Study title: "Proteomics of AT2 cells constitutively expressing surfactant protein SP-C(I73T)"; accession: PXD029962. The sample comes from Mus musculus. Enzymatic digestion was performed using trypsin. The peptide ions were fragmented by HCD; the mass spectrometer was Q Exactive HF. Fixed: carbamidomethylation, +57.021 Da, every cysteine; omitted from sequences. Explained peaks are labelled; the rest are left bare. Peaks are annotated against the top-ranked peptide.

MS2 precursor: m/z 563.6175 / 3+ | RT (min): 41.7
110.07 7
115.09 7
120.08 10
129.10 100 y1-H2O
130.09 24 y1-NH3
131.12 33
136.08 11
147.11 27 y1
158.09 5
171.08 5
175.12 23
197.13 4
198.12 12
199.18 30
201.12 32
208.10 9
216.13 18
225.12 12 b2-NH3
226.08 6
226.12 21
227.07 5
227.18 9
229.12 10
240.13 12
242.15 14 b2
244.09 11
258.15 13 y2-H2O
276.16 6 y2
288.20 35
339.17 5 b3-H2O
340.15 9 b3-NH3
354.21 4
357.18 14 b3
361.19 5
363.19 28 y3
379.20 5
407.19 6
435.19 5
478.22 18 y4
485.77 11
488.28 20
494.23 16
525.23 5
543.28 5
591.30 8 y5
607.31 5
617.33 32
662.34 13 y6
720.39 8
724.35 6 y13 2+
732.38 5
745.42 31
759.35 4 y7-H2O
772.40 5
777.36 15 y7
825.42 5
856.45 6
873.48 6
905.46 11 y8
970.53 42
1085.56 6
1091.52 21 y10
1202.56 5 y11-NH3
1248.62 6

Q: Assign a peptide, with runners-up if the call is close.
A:
* LQDLQGEKDALDSEK | confident, 99%
Apparently also in the isolation window: LLSKYDPQKEAELR [z=3] - 175.12 (y1), 227.18 (b2), 288.20 (y2), 488.28 (y4), 617.33 (y5), 720.39 (b6), 745.42 (y6), 873.48 (y7), 970.53 (y8), 1085.56 (y9), 1248.62 (y10)